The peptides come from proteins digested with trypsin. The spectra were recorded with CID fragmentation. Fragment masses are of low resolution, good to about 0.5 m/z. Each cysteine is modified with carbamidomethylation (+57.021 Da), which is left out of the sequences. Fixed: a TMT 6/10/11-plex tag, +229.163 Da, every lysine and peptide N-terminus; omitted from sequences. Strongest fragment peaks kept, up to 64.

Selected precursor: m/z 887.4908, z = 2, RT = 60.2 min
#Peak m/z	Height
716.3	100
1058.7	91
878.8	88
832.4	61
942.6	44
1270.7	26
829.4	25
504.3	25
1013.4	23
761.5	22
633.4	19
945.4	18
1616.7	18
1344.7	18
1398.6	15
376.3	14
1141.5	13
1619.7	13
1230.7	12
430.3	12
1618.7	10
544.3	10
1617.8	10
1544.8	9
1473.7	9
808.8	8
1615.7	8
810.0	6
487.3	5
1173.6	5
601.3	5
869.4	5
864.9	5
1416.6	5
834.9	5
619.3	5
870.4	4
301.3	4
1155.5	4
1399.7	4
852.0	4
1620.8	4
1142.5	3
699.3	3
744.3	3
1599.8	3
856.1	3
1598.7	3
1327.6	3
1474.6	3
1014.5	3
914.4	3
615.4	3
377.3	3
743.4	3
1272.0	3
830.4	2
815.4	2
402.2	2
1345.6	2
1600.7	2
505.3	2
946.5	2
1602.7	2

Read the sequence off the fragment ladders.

The 2+ precursor at m/z 887.4908 corresponds to a neutral mass of 1772.967 Da.

Series: y; read from: C-terminus; start: water plus a proton (19.018):
y1 376.3: +357.3 = K(+229.16)
y2 504.3: +128.0 = Q
y3 633.4: +129.1 = E
y4 761.5: +128.1 = Q
y5 832.4: +70.9 = A
y6 945.4: +113.0 = L/I
y7 1058.7: +113.3 = L/I
y8 1173.6: +114.9 = D
y9 1230.7: +57.1 = G
y10 1344.7: +114.0 = N
y11 1473.7: +129.0 = E
Last y -> MH+ (whole peptide): 300.3 = A with the terminal +229.16

Start at 1.007 (a proton) and follow the b series from the N-terminus:
b2 430.3: +429.3 = tentatively A + E, or L/I + S, or T + V, after taking off the terminal +229.16, order unknown
b3 544.3: +114.0 = N
b4 601.3: +57.0 = G
b5 716.3: +115.0 = D
b6 829.4: +113.1 = L/I
b7 942.6: +113.2 = L/I
b8 1013.4: +70.8 = A
b9 1141.5: +128.1 = Q
b10 1270.7: +129.2 = E
b11 1398.6: +127.9 = Q
Remainder from the last b ion to MH+ minus water: 357.4 = K(+229.16)

So the match is AENGDLIAQEQK, and its mass works out to 1772.967 Da. These steps cannot tell L from I.

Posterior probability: 0.99
Matched peaks: y1+ = 376.3, y2+ = 504.3, y3+ = 633.4, y4+ = 761.5, y5+ = 832.4, y6+ = 945.4, y7+ = 1058.7, y8+ = 1173.6, y9+ = 1230.7, y10+ = 1344.7, y11+ = 1473.7, b2+ = 430.3, b3+ = 544.3, b4+ = 601.3, b5+ = 716.3, b6+ = 829.4, b7+ = 942.6, b8+ = 1013.4, b9+ = 1141.5, b10+ = 1270.7, b11+ = 1398.6, y2-NH3+ = 487.3, y3-H2O+ = 615.4, y4-H2O+ = 743.4, y4-NH3+ = 744.3, y5-NH3+ = 815.4, y10-NH3+ = 1327.6, b5-NH3+ = 699.3, a2+ = 402.2, a7+ = 914.4, parent-H2O++ = 878.8, y1+ M+1 = 377.3, y2+ M+1 = 505.3, b6+ M+1 = 830.4, y6+ M+1 = 946.5, b8+ M+1 = 1014.5, b9+ M+1 = 1142.5, y10+ M+1 = 1345.6, b11+ M+1 = 1399.7, y11+ M+1 = 1474.6